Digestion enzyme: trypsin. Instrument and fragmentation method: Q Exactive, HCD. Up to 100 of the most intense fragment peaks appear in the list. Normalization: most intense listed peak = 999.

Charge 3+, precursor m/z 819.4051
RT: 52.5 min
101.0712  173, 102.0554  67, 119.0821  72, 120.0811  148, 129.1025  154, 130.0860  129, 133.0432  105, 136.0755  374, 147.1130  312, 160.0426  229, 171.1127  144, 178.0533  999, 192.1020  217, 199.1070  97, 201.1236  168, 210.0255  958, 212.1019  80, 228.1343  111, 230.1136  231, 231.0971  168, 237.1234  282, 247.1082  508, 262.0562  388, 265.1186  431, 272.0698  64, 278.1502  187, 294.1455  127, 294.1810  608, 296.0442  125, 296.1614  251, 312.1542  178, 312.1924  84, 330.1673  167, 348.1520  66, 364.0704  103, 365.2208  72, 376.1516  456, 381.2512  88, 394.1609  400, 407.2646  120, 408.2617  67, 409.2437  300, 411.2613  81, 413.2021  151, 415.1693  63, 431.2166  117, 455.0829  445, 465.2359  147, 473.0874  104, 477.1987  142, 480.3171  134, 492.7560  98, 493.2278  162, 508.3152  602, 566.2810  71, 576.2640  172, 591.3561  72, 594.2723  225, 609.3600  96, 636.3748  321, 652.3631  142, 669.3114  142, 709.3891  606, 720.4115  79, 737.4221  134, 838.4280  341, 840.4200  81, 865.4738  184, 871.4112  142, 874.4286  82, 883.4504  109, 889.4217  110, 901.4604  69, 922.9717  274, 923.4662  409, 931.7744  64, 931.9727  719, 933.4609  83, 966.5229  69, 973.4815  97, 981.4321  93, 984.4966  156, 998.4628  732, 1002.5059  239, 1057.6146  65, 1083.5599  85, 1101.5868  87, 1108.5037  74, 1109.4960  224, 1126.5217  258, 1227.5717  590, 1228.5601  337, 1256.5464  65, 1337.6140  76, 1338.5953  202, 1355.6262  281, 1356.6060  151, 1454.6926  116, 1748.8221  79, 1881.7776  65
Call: YTEVTPPTLVQTQC[+57.0215]EGGSTLFK (99%)
Formula: C108H170N26O37S
Monoisotopic mass: 2455.1941 Da
Neutral mass: 2455.193 Da
Fragment matches:
101.07  imm Q
102.06  imm E
120.08  imm F
129.10  y1-H2O
130.09  y1-NH3
133.04  imm C(cam)
136.08  imm Y
147.11  y1
171.11  int TP-CO
199.11  int TP
201.12  int VT
212.10  int QT-H2O
228.13  int VQ
230.11  int QT
231.10  int TE
237.12  a2
247.11  b2-H2O
265.12  b2
278.15  int TPP-H2O
294.18  y2
296.16  int TPP
312.15  int TEV-H2O
312.19  int PTL
330.17  int TEV
376.15  b3-H2O
394.16  b3
407.26  y3
409.24  int PPTL
411.26  int PTLV
431.22  int TEVT
465.24  a4
493.23  b4
508.32  y4
566.28  a5
576.26  b5-H2O
594.27  b5
636.37  int PPTLVQ
652.36  y6
669.31  y12-H2O²⁺
709.39  y7
838.43  y8
871.41  b8-H2O
874.43  y16-H2O²⁺
883.45  y16²⁺
889.42  b8
922.97  y17-H2O²⁺
923.47  y17-NH3²⁺
931.97  y17²⁺
973.48  y18-H2O²⁺
981.43  y9-NH3
984.50  b9-H2O
998.46  y9
1002.51  b9
1083.56  b10-H2O
1101.59  b10
1108.50  y10-H2O
1109.50  y10-NH3
1126.52  y10
1227.57  y11
1337.61  y12-H2O
1338.60  y12-NH3
1355.63  y12
1454.69  y13
1748.82  y16-NH3